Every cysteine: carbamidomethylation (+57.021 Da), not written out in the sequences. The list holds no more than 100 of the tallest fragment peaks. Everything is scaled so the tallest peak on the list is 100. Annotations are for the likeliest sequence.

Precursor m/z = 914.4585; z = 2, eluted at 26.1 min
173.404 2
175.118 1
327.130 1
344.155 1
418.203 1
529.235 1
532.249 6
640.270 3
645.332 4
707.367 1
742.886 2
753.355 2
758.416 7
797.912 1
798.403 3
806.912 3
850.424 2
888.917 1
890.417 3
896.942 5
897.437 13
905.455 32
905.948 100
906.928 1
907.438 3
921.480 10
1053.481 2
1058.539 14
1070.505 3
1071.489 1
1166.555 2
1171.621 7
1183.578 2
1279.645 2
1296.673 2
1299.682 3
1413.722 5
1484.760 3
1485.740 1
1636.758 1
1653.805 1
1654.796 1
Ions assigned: 905.95 parent-17^2; 905.46 parent-18^2; 1058.54 y8; 921.48 y7; 758.42 y6; 1171.62 y9; 532.25 y4; 1413.72 y11; 645.33 y5; 1070.51 b9; 890.42 b8-17; 907.44 b8; 1299.68 y10; 640.27 b6-17; 798.40 y13-17^2; 1484.76 y12; 806.91 y13^2; 1279.65 b11-17; 753.36 b7-17; 1183.58 b10; 1053.48 b9-17; 850.42 y14^2; 742.89 y12^2; 1166.56 b10-17; 1296.67 b11; 175.12 y1; 797.91 y13-18^2; 1654.80 b14 iso1; 1636.76 b14-17; 529.24 b5; 327.13 b3-17; 418.20 y3; 707.37 y11^2; 1653.81 b14; 344.16 b3
Hits:
* QSQANQLHYLINNER [99%]
Elemental formula: C77H122N26O26
Theoretical neutral mass: 1826.9024 Da
Explained intensity: 91%
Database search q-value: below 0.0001
Taxon: Ferrimicrobium acidiphilum
Measured neutral mass: 1826.902 Da
Stretches of unproven order: N13-E14

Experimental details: Biological source: Ferrimicrobium acidiphilum DSM 19497. Conditions of this sample: strain: DSM 19497; material: cells. Enzyme used for proteolysis: trypsin. Instrument: Orbitrap Fusion (fragmentation by HCD).